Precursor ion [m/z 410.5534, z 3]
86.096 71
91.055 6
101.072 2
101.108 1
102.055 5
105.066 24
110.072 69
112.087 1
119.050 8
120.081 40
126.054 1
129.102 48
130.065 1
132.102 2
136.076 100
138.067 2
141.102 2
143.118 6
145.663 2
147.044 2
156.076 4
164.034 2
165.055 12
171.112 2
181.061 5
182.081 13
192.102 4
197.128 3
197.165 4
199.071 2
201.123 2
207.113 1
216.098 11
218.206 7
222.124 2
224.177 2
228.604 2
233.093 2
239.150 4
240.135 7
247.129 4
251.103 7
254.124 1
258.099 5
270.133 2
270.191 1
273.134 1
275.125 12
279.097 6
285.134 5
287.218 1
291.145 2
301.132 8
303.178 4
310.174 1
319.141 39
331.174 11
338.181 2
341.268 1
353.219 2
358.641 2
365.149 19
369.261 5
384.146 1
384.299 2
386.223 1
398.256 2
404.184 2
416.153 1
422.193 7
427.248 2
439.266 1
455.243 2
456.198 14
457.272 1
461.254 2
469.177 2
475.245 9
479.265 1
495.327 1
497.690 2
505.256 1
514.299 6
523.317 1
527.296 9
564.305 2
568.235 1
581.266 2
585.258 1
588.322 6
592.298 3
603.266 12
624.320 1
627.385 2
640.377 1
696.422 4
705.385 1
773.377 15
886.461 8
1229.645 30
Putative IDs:
1. SQKLGLFHHY	almost certain, 99%
Mods: none
Theoretical neutral mass: 1228.6353 Da
Precursor error: +2.5 ppm
Matched intensity: 62%
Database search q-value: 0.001
Protein match: KICSTOR complex protein SZT2 (SZT2, Q5T011)
Position in protein: 2697-2706
Protein's organism: Homo sapiens
Neutral mass: 1228.638 Da
Fragment matches: Imm-L/I = 86.096, Imm-Q = 101.072, Imm-K = 101.108, Imm-H = 110.072, Imm-F = 120.081, Imm-Y = 136.076, LG-CO internal = 143.118, LG internal = 171.112, y1+ = 182.081, b2-NH3+ = 199.071, b2+ = 216.098, y3++ = 228.604, HH-CO internal = 247.129, HH internal = 275.125, FH internal = 285.134, y2-H2O+ = 301.132, y2+ = 319.141, FHH internal = 422.193, b4-H2O+ = 439.266, GLFH internal = 455.243, y3+ = 456.198, b4+ = 457.272, b5+ = 514.299, y4-H2O+ = 585.258, y4+ = 603.266, b6+ = 627.385, y6+ = 773.377, y7+ = 886.461, parent+ = 1229.645

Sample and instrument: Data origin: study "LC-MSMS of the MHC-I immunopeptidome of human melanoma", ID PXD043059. Sampled organism(s): Homo sapiens. The peptides under study were measured in the absence of a protease digestion step. The peptides were measured on orbitrap.